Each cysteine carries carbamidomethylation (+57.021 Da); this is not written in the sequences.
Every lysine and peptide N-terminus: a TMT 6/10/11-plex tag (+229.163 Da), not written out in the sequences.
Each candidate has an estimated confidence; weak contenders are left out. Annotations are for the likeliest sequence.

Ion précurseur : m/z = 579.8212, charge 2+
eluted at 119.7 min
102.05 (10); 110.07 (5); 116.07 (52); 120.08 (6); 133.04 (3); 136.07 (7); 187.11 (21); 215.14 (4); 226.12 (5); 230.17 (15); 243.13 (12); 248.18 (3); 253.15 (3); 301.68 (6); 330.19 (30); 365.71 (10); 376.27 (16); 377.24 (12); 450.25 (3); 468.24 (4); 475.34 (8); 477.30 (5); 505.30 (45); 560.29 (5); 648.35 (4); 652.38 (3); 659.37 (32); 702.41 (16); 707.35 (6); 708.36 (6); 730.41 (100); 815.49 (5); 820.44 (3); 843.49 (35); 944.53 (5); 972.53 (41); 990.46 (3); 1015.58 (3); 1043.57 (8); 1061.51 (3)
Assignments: 116.07 is y1 +P | 187.11 is y2 +A | 377.24 is b1 +F | 505.30 is b2 +Q | 659.37 is b4 +PG | 730.41 is b5 +A | 843.49 is b6 +L | 972.53 is b7 +E | 1043.57 is b8 +A | 477.30 is a2 | 702.41 is a5 | 815.49 is a6 | 944.53 is a7 | 1015.58 is a8 | 215.14 is int(LE-CO) | 226.12 is int(QP) | 243.13 is int(LE) | 468.24 is int(PGALE) | 102.05 is imm E | 120.08 is imm F | 230.17 is intact tag
Top candidate: FQPGALEAP
Est. probability: 0.99
Lower-ranked matches: none found
Molecular formula: C51[13C]4H84N11[15N]O15 | Calculated mass: 1157.6284 Da | Precursor mass error: -0.4 ppm | Intensity explained: 77% | Bonds covered: 7 of 8 | Protein: Mitogen-activated protein kinase (MAPK3, A0ABI7ZVT5) | Residues: 371-379 | Taxon: Felis catus | Residues whose order the peaks leave open: P3-G4

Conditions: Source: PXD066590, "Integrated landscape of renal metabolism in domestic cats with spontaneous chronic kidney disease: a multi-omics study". Sample organism: Felis catus. Sample details: material: kidney cortex. The enzyme used for digestion was trypsin. The measurements were made on Orbitrap Fusion Lumos.